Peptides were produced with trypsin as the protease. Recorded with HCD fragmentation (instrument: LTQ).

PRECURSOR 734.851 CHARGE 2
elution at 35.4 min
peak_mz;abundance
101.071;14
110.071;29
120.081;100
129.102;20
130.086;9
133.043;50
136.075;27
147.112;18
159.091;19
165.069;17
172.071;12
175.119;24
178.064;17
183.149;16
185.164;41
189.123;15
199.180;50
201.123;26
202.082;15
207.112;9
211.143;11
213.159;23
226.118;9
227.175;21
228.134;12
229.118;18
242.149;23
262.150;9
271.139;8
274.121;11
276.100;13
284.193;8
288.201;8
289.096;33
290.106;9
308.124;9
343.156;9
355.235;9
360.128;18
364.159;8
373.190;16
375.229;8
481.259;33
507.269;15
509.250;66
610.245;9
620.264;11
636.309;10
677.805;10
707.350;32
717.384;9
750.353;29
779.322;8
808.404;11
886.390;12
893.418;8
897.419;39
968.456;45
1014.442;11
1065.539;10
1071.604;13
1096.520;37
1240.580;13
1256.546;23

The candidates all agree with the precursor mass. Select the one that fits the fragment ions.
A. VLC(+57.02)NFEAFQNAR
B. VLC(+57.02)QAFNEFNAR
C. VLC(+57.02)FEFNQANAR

Candidate B: VLC(+57.02)QAFNEFNAR. Matched b and y fragment ions: 5 for A, 10 for B and 5 for C.

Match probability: 0.99
Labelled peaks: 175.119 is y1, 507.269 is y4, 636.309 is y5, 750.353 is y6, 897.419 is y7, 968.456 is y8, 1096.520 is y9, 1256.546 is y10, 213.159 is b2, 373.190 is b3, 620.264 is y10-NH3 2+, 185.164 is a2, 101.071 is imm Q, 120.081 is imm F, 133.043 is imm C(cam)